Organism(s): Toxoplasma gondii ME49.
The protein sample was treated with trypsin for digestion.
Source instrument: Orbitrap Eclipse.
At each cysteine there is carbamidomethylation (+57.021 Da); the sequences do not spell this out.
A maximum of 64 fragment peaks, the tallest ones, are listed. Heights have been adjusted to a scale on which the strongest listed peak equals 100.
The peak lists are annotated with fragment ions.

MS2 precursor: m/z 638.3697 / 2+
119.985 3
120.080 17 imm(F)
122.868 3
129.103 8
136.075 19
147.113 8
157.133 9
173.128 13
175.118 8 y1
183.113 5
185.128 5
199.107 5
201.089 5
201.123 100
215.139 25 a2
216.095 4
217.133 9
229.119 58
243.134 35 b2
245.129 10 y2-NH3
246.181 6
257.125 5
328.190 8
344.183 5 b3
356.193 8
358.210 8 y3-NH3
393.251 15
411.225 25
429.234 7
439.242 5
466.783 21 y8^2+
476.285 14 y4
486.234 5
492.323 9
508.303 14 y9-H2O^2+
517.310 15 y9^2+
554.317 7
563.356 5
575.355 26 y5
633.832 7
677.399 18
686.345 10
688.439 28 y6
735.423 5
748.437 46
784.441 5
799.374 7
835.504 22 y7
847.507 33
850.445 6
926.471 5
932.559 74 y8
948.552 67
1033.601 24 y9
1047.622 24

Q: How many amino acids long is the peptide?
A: Number of residues: 11.

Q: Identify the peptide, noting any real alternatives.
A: {"LETPFLVTLSR": "99%"}

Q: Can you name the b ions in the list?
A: b2 and b3.

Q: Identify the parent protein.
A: Peptidase family c78 protein (TGME49_216020, A0A125YI57), residues 242 to 252.